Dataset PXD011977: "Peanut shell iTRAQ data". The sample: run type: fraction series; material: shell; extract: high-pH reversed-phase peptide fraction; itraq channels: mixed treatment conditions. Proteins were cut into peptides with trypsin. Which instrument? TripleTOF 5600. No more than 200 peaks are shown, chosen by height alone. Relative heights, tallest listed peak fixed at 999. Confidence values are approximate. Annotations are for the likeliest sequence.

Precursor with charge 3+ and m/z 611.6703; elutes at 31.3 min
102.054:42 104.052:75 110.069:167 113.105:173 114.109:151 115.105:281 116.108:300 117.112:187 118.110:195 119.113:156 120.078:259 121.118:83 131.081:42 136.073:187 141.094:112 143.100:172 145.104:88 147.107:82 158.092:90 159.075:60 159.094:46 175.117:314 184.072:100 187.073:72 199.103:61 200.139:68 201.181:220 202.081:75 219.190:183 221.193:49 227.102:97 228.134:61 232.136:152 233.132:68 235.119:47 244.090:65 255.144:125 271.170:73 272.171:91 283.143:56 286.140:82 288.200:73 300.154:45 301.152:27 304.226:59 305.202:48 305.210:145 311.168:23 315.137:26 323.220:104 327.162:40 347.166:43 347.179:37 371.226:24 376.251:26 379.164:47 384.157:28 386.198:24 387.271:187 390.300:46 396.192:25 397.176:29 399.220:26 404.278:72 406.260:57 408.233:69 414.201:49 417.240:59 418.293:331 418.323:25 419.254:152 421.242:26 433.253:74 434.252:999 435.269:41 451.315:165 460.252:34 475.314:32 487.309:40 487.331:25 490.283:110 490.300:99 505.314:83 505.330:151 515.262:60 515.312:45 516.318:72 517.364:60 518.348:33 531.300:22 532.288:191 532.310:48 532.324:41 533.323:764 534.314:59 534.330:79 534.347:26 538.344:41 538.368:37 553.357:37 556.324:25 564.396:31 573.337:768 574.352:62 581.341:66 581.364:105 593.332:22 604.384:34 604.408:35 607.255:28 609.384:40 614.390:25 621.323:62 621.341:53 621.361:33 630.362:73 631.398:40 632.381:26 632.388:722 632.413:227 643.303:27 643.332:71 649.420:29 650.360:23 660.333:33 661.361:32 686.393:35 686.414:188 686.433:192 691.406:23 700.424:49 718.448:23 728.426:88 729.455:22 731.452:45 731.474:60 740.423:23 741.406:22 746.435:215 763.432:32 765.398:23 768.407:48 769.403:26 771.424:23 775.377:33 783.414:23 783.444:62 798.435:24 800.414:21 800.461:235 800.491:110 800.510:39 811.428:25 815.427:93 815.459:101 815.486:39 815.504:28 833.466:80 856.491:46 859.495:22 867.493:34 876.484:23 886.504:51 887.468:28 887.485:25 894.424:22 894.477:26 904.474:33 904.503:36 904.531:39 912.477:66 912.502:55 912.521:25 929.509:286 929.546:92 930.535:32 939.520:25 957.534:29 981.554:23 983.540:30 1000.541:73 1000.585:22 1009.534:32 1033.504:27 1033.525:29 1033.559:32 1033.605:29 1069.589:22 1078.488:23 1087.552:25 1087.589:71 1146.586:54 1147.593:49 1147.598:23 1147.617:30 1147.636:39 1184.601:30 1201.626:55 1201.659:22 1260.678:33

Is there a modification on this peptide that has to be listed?
Yes: an iTRAQ 8-plex tag on the N-terminus.

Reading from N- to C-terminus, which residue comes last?
R, arginine.

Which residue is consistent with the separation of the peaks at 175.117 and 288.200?
With a residue mass of 113.084, leucine or isoleucine (L/I) matches the gap of 113.083.

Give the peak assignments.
{"175.117": "y1 +R", "288.200": "y2 +L", "387.271": "y3 +V", "516.318": "y4 +E", "573.337": "y5 +G", "686.414": "y6 +L", "800.461": "y7 +N", "929.509": "y8 +E", "1000.541": "y9 +A", "1087.589": "y10 +S", "1201.626": "y11 +N", "434.252": "b1 +[+304.2054]-E", "533.323": "b2 +V", "632.388": "b3 +V", "746.435": "b4 +N", "833.466": "b5 +S", "904.503": "b6 +A", "1033.559": "b7 +E", "1260.678": "b9 +NL", "158.092": "y1-NH3", "783.444": "y7-NH3", "912.477": "y8-NH3", "1184.601": "y11-NH3", "515.312": "b2-H2O", "614.390": "b3-H2O", "728.426": "b4-H2O", "815.459": "b5-H2O", "886.504": "b6-H2O", "887.468": "b6-NH3", "406.260": "a1", "505.330": "a2", "604.408": "a3", "131.081": "internal SA-CO", "159.075": "internal SA", "184.072": "internal NS-H2O", "187.073": "internal GE", "200.139": "internal NL-CO", "202.081": "internal NS", "228.134": "internal NL", "286.140": "internal GEV", "300.154": "internal LGE", "301.152": "internal VNS", "414.201": "internal ENLG", "102.054": "imm E", "305.210": "intact tag", "113.105": "reporter ion", "114.109": "reporter ion", "115.105": "reporter ion", "116.108": "reporter ion", "117.112": "reporter ion", "118.110": "reporter ion", "119.113": "reporter ion", "121.118": "reporter ion", "534.330": "b2 M+1"}

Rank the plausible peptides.
[+304.2054]-EVVNSAENLGEVLR
Confidence: 99%

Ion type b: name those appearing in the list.
b1, b2, b3, b4, b5, b6, b7 and b9.

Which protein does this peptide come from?
Transmembrane 9 superfamily member (Ahy_B09g095194, A0A444XD67), residues 155 to 168 (not unique: other genes encoding it, 2).

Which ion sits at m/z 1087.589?
m/z 1087.589 corresponds to y10, i.e. the last 10 residues (SAENLGEVLR), charge 1+.

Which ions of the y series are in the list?
y1, y2, y3, y4, y5, y6, y7, y8, y9, y10 and y11.